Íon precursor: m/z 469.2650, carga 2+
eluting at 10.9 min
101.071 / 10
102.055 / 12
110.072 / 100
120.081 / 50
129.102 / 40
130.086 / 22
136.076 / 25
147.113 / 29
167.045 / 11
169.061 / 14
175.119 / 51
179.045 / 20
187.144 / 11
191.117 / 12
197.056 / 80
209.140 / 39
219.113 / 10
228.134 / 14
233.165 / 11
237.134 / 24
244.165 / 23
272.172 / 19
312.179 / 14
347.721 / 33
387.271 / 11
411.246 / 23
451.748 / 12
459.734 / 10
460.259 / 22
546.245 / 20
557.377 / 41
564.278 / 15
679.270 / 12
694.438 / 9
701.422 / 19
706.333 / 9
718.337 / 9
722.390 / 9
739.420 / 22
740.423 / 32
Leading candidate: ENHGIVIR - possible; ENHGIVLR - possible
Precursor neutral mass: 936.515 Da
Fragment annotation, taking the likeliest candidate:
- y1, 175.12
- y3, 387.27
- y5, 557.38
- y6, 694.44
- y6++, 347.72
- a1, 102.06
- precursor-H2O++, 460.26
- imm. H, 110.07

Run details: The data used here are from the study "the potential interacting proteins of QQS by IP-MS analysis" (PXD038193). The specimen is from Arabidopsis thaliana. Conditions of this sample: material: anthers; time: flower stage 12-15; genotype: wild type; extract: anti-FLAG immunoprecipitation. Proteolytic enzyme: trypsin. The measurements used LTQ as the mass spectrometer and HCD for fragmentation.